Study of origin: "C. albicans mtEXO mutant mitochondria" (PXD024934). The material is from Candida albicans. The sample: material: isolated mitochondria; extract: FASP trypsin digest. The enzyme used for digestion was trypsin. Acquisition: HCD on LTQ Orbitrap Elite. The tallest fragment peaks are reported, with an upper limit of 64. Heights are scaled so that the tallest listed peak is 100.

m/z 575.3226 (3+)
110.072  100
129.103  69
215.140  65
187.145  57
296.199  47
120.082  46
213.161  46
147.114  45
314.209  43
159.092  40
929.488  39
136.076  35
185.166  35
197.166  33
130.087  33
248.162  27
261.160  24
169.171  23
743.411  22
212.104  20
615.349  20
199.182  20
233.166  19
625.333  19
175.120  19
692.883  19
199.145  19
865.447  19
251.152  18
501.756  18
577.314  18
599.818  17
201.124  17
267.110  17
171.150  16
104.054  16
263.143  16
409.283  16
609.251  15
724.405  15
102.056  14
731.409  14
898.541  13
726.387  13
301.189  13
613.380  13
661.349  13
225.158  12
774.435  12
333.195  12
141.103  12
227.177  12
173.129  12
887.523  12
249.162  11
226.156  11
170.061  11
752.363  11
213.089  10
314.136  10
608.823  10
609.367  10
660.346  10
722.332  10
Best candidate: KPNPGEELHITFITK
Conf.: almost certain, 99%
Modifications: none
Elemental formula: C79H126N20O23
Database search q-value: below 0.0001
Species: Candida albicans
Order not shown by the fragments: K1-P2, P4-E7, F12-I13
Matched peaks: y1 at 147.114; y2 at 248.162; y5 at 609.367; y12^2 at 692.883; b2 at 226.156; b7 at 752.363; b8 at 865.447; b9^2 at 501.756; b11^2 at 608.823; y1-H2O at 129.103; y1-NH3 at 130.087; b11-H2O^2 at 599.818; immonium E at 102.056; immonium H at 110.072; immonium F at 120.082